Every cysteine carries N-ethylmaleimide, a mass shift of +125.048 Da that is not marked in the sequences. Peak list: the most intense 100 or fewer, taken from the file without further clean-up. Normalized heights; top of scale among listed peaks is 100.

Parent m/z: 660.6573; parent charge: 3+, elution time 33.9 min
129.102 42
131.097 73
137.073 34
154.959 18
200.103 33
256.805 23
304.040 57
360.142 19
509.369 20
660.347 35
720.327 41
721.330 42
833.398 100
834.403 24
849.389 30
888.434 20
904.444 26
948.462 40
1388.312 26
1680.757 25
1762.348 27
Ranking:
#1 KLM[Oxidation]DDTIAQVQTSGEAEK - highly likely
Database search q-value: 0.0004
Source protein: Glutamate/aspartate import solute-binding protein (gltI, P37902)
Protein positions: 247-264
Species: Escherichia coli
Assignments:
721.330 y7
849.389 y8
948.462 y9
720.327 b6
833.398 b7
904.444 b8
129.102 y1-H2O
200.103 internal-AQ
834.403 b7 M+1

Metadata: The sample derives from Escherichia coli. Experimental condition: material: periplasmic proteins; medium: M9 medium; mixed: unlabeled and 15N-labeled cells; fraction: 7. Enzyme: trypsin. MS instrument: Q Exactive | fragmentation: HCD.